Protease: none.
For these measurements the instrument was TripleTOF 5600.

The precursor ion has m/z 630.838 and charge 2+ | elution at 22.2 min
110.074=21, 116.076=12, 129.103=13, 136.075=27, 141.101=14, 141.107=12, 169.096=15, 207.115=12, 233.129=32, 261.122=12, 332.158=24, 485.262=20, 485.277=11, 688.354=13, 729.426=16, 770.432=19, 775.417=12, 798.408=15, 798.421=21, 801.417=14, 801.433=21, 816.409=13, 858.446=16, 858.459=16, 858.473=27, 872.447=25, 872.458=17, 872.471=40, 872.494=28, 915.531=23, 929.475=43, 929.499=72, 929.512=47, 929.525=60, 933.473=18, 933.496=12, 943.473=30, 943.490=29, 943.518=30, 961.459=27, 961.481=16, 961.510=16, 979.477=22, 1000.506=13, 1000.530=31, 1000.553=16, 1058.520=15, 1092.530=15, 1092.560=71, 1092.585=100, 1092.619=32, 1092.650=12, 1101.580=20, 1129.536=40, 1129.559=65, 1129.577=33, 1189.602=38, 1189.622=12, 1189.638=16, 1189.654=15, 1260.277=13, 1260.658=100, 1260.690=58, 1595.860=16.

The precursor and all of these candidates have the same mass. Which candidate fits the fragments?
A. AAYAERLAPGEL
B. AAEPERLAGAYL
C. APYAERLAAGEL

C fits best. Looking at matched b and y ions, we get 5 for A, 2 for B and 13 for C.

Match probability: 0.99
Marked peaks: {"y7": 729.426, "y8": 858.473, "y9": 929.499, "y10": 1092.560, "y11": 1189.622, "b2": 169.096, "b3": 332.158, "b6": 688.354, "b7": 801.433, "b8": 872.458, "b9": 943.490, "b10": 1000.530, "b11": 1129.559, "a2": 141.101, "precursor": 1260.658, "imm Y": 136.075}